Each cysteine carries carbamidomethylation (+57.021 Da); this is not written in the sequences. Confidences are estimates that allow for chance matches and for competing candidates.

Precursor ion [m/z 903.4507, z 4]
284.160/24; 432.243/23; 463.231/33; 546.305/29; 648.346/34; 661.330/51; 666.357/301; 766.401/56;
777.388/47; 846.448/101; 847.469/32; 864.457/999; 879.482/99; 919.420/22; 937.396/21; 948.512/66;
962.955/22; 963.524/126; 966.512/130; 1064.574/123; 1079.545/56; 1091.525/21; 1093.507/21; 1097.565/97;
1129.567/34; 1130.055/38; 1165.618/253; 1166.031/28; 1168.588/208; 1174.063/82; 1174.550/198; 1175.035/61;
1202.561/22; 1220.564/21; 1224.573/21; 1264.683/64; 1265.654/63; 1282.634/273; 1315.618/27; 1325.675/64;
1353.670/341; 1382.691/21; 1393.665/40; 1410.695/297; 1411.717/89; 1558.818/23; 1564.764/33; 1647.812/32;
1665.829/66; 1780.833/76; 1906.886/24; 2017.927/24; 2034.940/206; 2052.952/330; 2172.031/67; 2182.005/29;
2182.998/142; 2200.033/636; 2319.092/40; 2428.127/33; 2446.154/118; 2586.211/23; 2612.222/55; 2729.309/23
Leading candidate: HDRPFLLSMANAGPGTN(+0.98)GSQFFVTTVPTPHLDGK
ID confidence: 0.95
Molecular formula: C161H244N44O49S
Theoretical neutral mass: 3609.7675 Da
Mass error: +1.7 ppm
Explained intensity: 88%
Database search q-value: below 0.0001
Protein match: peptidylprolyl isomerase (SMACR_06278, A0A8S9A301)
Organism: Sordaria macrospora
Order not fixed by the main ion series: H1-L6, P14-G15, P27-T28, P29-H30, L31-K34
Fragment matches: 864.46 y8, 2200.03 b21, 1353.67 b12, 2052.95 b20, 666.36 y6, 1410.70 b13, 1282.63 b11, 1165.62 y11, 1168.59 b10, 2034.94 b20-H2O, 2183.00 b21-NH3, 966.51 b8, 963.52 y9, 1064.57 y10, 2446.15 b23, 846.45 y8-H2O, 879.48 b7, 1097.57 b9, 1174.06 b22++, 1780.83 b17, 2172.03 a21, 948.51 b8-H2O, 1665.83 b16, 1264.68 y12, 1325.68 a12, 766.40 b6, 1079.55 b9-H2O, 661.33 int(PTPHLD), 1393.67 b13-NH3, 1129.57 y22++, 648.35 y6-H2O, 2428.13 b23-H2O, 1564.76 b15, 463.23 int(PHLD), 1647.81 b16-H2O, 546.31 int(PTPHL), 2182.01 b21-H2O, 1315.62 b25-H2O++, 1906.89 b19-H2O, 432.24 y4, 1558.82 y14, 2729.31 b26-H2O, 919.42 b18++, 962.96 b19++, 1382.69 a13, 1091.53 b21-H2O++

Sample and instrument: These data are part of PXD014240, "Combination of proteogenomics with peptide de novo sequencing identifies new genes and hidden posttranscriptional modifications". Biological source: Sordaria macrospora. enzyme=trypsin.